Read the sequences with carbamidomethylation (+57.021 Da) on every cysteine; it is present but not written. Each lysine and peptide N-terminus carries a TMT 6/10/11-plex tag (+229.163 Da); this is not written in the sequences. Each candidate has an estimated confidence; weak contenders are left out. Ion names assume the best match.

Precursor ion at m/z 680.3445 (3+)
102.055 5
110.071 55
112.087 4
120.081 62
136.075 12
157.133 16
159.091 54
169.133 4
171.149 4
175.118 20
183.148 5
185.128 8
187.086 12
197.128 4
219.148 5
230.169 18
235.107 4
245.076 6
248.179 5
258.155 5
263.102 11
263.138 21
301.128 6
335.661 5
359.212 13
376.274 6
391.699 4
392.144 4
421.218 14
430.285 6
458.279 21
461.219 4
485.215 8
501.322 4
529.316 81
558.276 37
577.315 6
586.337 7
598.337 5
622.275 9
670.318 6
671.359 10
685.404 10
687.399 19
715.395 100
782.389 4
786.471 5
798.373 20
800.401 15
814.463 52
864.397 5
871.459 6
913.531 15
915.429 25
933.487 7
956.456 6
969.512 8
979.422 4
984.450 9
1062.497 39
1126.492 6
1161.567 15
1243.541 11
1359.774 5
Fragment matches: 715.40 (b(4)) | 529.32 (b(3)) | 120.08 (imm(F)) | 110.07 (imm(H)) | 159.09 (imm(W)) | 814.46 (b(5)) | 1062.50 (y(8)-CH4SO) | 558.28 (y(4)-CH4SO) | 915.43 (y(7)-CH4SO) | 458.28 (b(2)) | 175.12 (y(1)) | 687.40 (a(4)) | 230.17 (intact tag) | 913.53 (b(6)) | 1161.57 (y(9)-CH4SO) | 800.40 (y(6)-CH4SO) | 421.22 (y(3)-CH4SO) | 359.21 (b(1)) | 136.08 (imm(Y)) | 263.10 (internal-FD) | 671.36 (y(5)-CH4SO) | 622.28 (y(4)) | 485.22 (y(3)) | 1126.49 (y(8)) | 301.13 (internal-HY) | 245.08 (internal-DE) | 430.29 (a(2)) | 258.16 (y(2)-CH4SO) | 102.06 (imm(E)) | 786.47 (a(5)) | 864.40 (y(6)) | 501.32 (a(3)) | 112.09 (imm(R-NH3)) | 392.14 (internal-FDE) | 235.11 (internal-FD-CO) | 979.42 (y(7))
Peptide candidates:
1. EVAWVVFDEIHYM[Oxidation]R: 99%
Monoisotopic mass: 2038.0185 Da | Error: -3.4 ppm | Share of listed intensity explained: 78% | Bond coverage: 11 of 13 | Precursor neutral mass: 2038.012 Da | Residues the ladder does not order: E9-I10, Y12-M13

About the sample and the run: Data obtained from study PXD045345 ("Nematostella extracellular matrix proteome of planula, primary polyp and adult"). The specimen is from Nematostella vectensis. The sample: material: decellularized mesoglea (extracellular matrix). Proteolytic enzyme: trypsin. Instrument = Q Exactive.